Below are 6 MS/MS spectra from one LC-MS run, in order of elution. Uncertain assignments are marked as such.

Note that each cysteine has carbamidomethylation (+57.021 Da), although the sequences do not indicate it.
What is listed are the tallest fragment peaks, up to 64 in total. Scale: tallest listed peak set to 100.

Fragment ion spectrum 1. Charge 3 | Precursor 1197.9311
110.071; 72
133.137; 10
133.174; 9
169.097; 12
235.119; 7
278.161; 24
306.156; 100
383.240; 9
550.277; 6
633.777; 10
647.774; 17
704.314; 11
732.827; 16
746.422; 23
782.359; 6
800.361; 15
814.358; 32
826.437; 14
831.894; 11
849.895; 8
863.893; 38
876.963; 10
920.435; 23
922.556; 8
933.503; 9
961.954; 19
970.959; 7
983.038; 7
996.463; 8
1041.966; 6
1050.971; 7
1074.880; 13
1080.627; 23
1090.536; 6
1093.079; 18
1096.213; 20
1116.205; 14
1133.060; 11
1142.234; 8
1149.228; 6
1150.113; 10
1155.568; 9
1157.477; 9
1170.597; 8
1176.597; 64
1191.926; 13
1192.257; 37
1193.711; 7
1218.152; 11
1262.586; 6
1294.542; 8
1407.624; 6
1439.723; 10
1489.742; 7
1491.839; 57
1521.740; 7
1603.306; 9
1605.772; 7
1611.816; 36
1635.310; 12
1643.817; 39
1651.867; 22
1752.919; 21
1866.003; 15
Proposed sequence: unknown
Neutral mass: 3590.771 Da

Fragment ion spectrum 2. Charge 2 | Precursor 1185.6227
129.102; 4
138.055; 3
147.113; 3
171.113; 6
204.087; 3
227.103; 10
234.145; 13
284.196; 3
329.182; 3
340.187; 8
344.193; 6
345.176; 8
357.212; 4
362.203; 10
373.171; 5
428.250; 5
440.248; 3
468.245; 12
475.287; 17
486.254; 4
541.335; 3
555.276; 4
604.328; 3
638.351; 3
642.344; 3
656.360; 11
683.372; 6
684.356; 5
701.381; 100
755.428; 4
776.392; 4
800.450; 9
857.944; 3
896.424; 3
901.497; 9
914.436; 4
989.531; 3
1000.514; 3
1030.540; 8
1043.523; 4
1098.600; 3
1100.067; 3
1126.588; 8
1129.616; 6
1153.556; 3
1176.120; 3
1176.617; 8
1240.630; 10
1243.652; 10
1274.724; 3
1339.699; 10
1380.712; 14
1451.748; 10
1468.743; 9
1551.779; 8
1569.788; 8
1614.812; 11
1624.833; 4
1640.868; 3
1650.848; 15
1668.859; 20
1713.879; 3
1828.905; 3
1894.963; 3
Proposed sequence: VALSGLDVYAHNVETVPELQSK selected as M+1 (high)
Mods: none; Intensity explained: 91%; Protein match: Lipoyl synthase, mitochondrial (LIAS, O43766); Neutral mass: 2369.231 Da (M+1 peak)
Peak labels:
129.102; 4 "y1-H2O"
138.055; 3 "?"
147.113; 3 "y1"
171.113; 6 "b2"
204.087; 3 "?"
227.103; 10 "PE internal"
234.145; 13 "y2"
284.196; 3 "b3"
329.182; 3 "LQS internal"
340.187; 8 "PEL internal"
344.193; 6 "y3-H2O"
345.176; 8 "y3-NH3"
357.212; 4 "?"
362.203; 10 "y3"
373.171; 5 "SGLD internal"
428.250; 5 "b5"
440.248; 3 "?"
468.245; 12 "PELQ internal"
475.287; 17 "y4"
486.254; 4 "?"
541.335; 3 "b6"
555.276; 4 "PELQS internal"
604.328; 3 "y5"
638.351; 3 "b7-H2O"
642.344; 3 "?"
656.360; 11 "b7"
683.372; 6 "y6-H2O"
684.356; 5 "y6-NH3"
701.381; 100 "y6"
755.428; 4 "b8"
776.392; 4 "b15-H2O++"
800.450; 9 "y7"
857.944; 3 "?"
896.424; 3 "?"
901.497; 9 "y8"
914.436; 4 "?"
989.531; 3 "b10"
1000.514; 3 "?"
1030.540; 8 "y9"
1043.523; 4 "y19++"
1098.600; 3 "a11"
1100.067; 3 "y20++"
1126.588; 8 "b11"
1129.616; 6 "y10"
1153.556; 3 "?"
1176.120; 3 "p-H2O++"
1176.617; 8 "p-NH3++"
1240.630; 10 "b12"
1243.652; 10 "y11"
1274.724; 3 "?"
1339.699; 10 "b13"
1380.712; 14 "y12"
1451.748; 10 "y13"
1468.743; 9 "b14"
1551.779; 8 "b15-H2O"
1569.788; 8 "b15"
1614.812; 11 "y14"
1624.833; 4 "?"
1640.868; 3 "a16"
1650.848; 15 "b16-H2O"
1668.859; 20 "b16"
1713.879; 3 "y15"
1828.905; 3 "y16"
1894.963; 3 "b18"

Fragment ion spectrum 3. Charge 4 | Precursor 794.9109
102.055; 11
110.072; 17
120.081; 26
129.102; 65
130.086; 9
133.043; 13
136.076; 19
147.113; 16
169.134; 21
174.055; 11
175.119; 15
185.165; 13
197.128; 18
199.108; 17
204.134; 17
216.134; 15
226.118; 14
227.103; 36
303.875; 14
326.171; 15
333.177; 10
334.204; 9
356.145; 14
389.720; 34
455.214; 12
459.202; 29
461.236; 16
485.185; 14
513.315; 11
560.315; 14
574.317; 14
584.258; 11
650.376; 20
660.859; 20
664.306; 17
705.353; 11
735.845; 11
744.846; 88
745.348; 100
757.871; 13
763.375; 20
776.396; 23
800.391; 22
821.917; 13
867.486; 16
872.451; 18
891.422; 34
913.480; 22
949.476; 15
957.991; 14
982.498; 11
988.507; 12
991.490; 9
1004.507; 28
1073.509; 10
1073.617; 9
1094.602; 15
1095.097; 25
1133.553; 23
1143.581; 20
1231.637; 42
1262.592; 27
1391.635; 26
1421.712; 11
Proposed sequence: SRGVLHQFSGTETNKIW[+3.9949]PYVYTLFSNK (low)
Neutral mass: 3175.614 Da
Peak labels:
102.055; 11 "immonium E"
110.072; 17 "immonium H"
120.081; 26 "immonium F"
129.102; 65 "y1-H2O"
130.086; 9 "y1-NH3"
133.043; 13 "?"
136.076; 19 "immonium Y"
147.113; 16 "y1"
169.134; 21 "?"
174.055; 11 "?"
175.119; 15 "?"
185.165; 13 "?"
197.128; 18 "?"
199.108; 17 "?"
204.134; 17 "?"
216.134; 15 "?"
226.118; 14 "?"
227.103; 36 "?"
303.875; 14 "?"
326.171; 15 "?"
333.177; 10 "?"
334.204; 9 "?"
356.145; 14 "?"
389.720; 34 "b7++"
455.214; 12 "?"
459.202; 29 "?"
461.236; 16 "?"
485.185; 14 "?"
513.315; 11 "b5"
560.315; 14 "?"
574.317; 14 "?"
584.258; 11 "?"
650.376; 20 "b6"
660.859; 20 "?"
664.306; 17 "?"
705.353; 11 "?"
735.845; 11 "?"
744.846; 88 "?"
745.348; 100 "?"
757.871; 13 "b14++"
763.375; 20 "?"
776.396; 23 "?"
800.391; 22 "?"
821.917; 13 "b15++"
867.486; 16 "?"
872.451; 18 "y7"
891.422; 34 "?"
913.480; 22 "?"
949.476; 15 "?"
957.991; 14 "?"
982.498; 11 "?"
988.507; 12 "?"
991.490; 9 "?"
1004.507; 28 "?"
1073.509; 10 "?"
1073.617; 9 "?"
1094.602; 15 "?"
1095.097; 25 "?"
1133.553; 23 "?"
1143.581; 20 "?"
1231.637; 42 "y10"
1262.592; 27 "?"
1391.635; 26 "?"
1421.712; 11 "y11"

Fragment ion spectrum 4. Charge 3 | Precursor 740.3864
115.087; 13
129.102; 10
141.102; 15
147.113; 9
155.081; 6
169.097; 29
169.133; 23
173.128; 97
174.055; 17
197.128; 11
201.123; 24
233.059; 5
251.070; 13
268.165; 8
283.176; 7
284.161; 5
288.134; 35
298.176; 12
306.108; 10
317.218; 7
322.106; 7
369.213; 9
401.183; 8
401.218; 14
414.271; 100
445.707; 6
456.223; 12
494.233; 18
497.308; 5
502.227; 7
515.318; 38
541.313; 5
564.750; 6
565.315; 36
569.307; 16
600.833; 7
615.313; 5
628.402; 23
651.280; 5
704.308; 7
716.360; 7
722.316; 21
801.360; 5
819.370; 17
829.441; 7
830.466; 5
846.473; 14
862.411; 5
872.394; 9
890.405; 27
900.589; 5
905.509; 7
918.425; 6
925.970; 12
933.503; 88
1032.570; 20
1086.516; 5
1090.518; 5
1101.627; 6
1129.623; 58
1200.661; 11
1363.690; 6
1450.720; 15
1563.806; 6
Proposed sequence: AFVPRTVMIGGKAAPGYHM[+15.9949]AK selected as M+1 (very low)
Neutral mass: 2218.137 Da (M+1 peak)
Peak labels:
115.087; 13 "?"
129.102; 10 "y1-H2O"
141.102; 15 "?"
147.113; 9 "y1"
155.081; 6 "?"
169.097; 29 "?"
169.133; 23 "?"
173.128; 97 "?"
174.055; 17 "?"
197.128; 11 "?"
201.123; 24 "y2-NH3"
233.059; 5 "?"
251.070; 13 "?"
268.165; 8 "?"
283.176; 7 "?"
284.161; 5 "?"
288.134; 35 "?"
298.176; 12 "?"
306.108; 10 "?"
317.218; 7 "?"
322.106; 7 "?"
369.213; 9 "?"
401.183; 8 "?"
401.218; 14 "?"
414.271; 100 "?"
445.707; 6 "y8++"
456.223; 12 "?"
494.233; 18 "?"
497.308; 5 "?"
502.227; 7 "?"
515.318; 38 "?"
541.313; 5 "?"
564.750; 6 "?"
565.315; 36 "b11++"
569.307; 16 "?"
600.833; 7 "?"
615.313; 5 "?"
628.402; 23 "?"
651.280; 5 "?"
704.308; 7 "?"
716.360; 7 "?"
722.316; 21 "y6"
801.360; 5 "?"
819.370; 17 "y7"
829.441; 7 "?"
830.466; 5 "?"
846.473; 14 "?"
862.411; 5 "?"
872.394; 9 "?"
890.405; 27 "y8"
900.589; 5 "?"
905.509; 7 "?"
918.425; 6 "?"
925.970; 12 "?"
933.503; 88 "?"
1032.570; 20 "?"
1086.516; 5 "?"
1090.518; 5 "?"
1101.627; 6 "?"
1129.623; 58 "b11"
1200.661; 11 "?"
1363.690; 6 "?"
1450.720; 15 "?"
1563.806; 6 "?"

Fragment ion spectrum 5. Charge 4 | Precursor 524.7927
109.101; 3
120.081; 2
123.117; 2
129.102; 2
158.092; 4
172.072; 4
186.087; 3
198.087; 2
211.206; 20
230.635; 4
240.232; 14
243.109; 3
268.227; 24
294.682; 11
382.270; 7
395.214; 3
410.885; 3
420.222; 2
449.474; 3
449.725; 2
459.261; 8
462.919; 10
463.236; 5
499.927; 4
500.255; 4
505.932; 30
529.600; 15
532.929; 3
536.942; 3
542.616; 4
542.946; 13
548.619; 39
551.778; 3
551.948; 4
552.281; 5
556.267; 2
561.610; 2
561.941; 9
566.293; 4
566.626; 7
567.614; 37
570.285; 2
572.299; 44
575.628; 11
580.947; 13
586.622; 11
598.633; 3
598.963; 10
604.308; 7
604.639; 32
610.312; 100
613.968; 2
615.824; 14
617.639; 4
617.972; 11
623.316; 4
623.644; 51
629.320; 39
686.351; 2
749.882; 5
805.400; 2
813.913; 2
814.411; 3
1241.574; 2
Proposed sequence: [+210.1984]-GNAQERPSETIDRERK (fairly high)
Mods: myristoylation on the N-terminus; Precursor error: +1.5 ppm; Intensity explained: 46%; Protein match: Nucleolar protein 3 (NOL3, O60936); Neutral mass: 2095.142 Da
Peak labels:
109.101; 3 "?"
120.081; 2 "?"
123.117; 2 "?"
129.102; 2 "y1-H2O"
158.092; 4 "NA-CO internal"
172.072; 4 "?"
186.087; 3 "NA internal"
198.087; 2 "?"
211.206; 20 "?"
230.635; 4 "?"
240.232; 14 "a1"
243.109; 3 "?"
268.227; 24 "b1"
294.682; 11 "y4++"
382.270; 7 "b2"
395.214; 3 "?"
410.885; 3 "y10+++"
420.222; 2 "?"
449.474; 3 "?"
449.725; 2 "?"
459.261; 8 "y7++"
462.919; 10 "y11+++"
463.236; 5 "?"
499.927; 4 "?"
500.255; 4 "?"
505.932; 30 "y12+++"
529.600; 15 "?"
532.929; 3 "?"
536.942; 3 "?"
542.616; 4 "?"
542.946; 13 "?"
548.619; 39 "y13+++"
551.778; 3 "?"
551.948; 4 "?"
552.281; 5 "?"
556.267; 2 "?"
561.610; 2 "?"
561.941; 9 "?"
566.293; 4 "?"
566.626; 7 "?"
567.614; 37 "?"
570.285; 2 "?"
572.299; 44 "y14+++"
575.628; 11 "?"
580.947; 13 "?"
586.622; 11 "?"
598.633; 3 "?"
598.963; 10 "?"
604.308; 7 "?"
604.639; 32 "?"
610.312; 100 "y15+++"
613.968; 2 "?"
615.824; 14 "y10++"
617.639; 4 "?"
617.972; 11 "?"
623.316; 4 "?"
623.644; 51 "?"
629.320; 39 "?"
686.351; 2 "y5-NH3"
749.882; 5 "y12-NH3++"
805.400; 2 "?"
813.913; 2 "y13-NH3++"
814.411; 3 "y13-NH3++ isotope"
1241.574; 2 "?"

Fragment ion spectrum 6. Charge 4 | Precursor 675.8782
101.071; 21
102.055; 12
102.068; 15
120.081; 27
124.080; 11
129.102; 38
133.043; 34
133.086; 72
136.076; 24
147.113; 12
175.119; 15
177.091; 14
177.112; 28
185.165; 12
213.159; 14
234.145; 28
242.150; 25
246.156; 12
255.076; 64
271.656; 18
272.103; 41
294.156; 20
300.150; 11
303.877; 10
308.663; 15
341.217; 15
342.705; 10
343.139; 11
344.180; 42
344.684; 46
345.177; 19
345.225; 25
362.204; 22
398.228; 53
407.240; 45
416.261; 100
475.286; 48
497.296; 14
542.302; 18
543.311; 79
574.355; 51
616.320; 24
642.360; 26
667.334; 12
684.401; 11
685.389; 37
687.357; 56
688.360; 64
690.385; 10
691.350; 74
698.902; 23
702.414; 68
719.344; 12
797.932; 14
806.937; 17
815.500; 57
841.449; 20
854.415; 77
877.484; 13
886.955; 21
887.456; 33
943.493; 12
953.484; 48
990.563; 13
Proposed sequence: [+27.9949]-HKIPVKYLEFISECIIQVLQSK (fairly high)
Mods: formylation on the N-terminus; Precursor error: +4.3 ppm; Intensity explained: 40%; Protein match: Myoglobin (MB, P02144); Neutral mass: 2699.484 Da
Peak labels:
101.071; 21 "immonium Q"
102.055; 12 "immonium E"
102.068; 15 "?"
120.081; 27 "immonium F"
124.080; 11 "?"
129.102; 38 "y1-H2O"
133.043; 34 "immonium C(cam)"
133.086; 72 "?"
136.076; 24 "immonium Y"
147.113; 12 "y1"
175.119; 15 "?"
177.091; 14 "?"
177.112; 28 "?"
185.165; 12 "?"
213.159; 14 "?"
234.145; 28 "y2"
242.150; 25 "?"
246.156; 12 "?"
255.076; 64 "?"
271.656; 18 "?"
272.103; 41 "?"
294.156; 20 "b2"
300.150; 11 "?"
303.877; 10 "?"
308.663; 15 "?"
341.217; 15 "IQV internal"
342.705; 10 "y6-H2O++"
343.139; 11 "?"
344.180; 42 "?"
344.684; 46 "?"
345.177; 19 "y3-NH3"
345.225; 25 "?"
362.204; 22 "y3"
398.228; 53 "?"
407.240; 45 "b3"
416.261; 100 "?"
475.286; 48 "y4"
497.296; 14 "?"
542.302; 18 "?"
543.311; 79 "?"
574.355; 51 "y5"
616.320; 24 "?"
642.360; 26 "b10++"
667.334; 12 "?"
684.401; 11 "y6-H2O"
685.389; 37 "y6-NH3"
687.357; 56 "?"
688.360; 64 "?"
690.385; 10 "b11-NH3++"
691.350; 74 "?"
698.902; 23 "b11++"
702.414; 68 "y6"
719.344; 12 "?"
797.932; 14 "b13-H2O++"
806.937; 17 "b13++"
815.500; 57 "y7"
841.449; 20 "?"
854.415; 77 "?"
877.484; 13 "b7-NH3"
886.955; 21 "b14++"
887.456; 33 "b14++ isotope"
943.493; 12 "b15++"
953.484; 48 "?"
990.563; 13 "?"

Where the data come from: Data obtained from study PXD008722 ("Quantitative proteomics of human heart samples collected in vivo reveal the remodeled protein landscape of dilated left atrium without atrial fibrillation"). The sample under study is from Homo sapiens. Tissue homogenized, TCA precipitated, reduced/alkylated, Lys-C/trypsin in-solution digest, C18 SepPak desalting, high-pH reversed-phase prefractionation into 12 fractions; nano-LC C18 1 h gradient, Q Exactive HF, positive ESI, data-dependent Top12 HCD. Conditions of this sample: material: right atrium biopsy; clinical group: mitral valve regurgitation; fraction: 7. The protease here was trypsin. Fragmentation = HCD.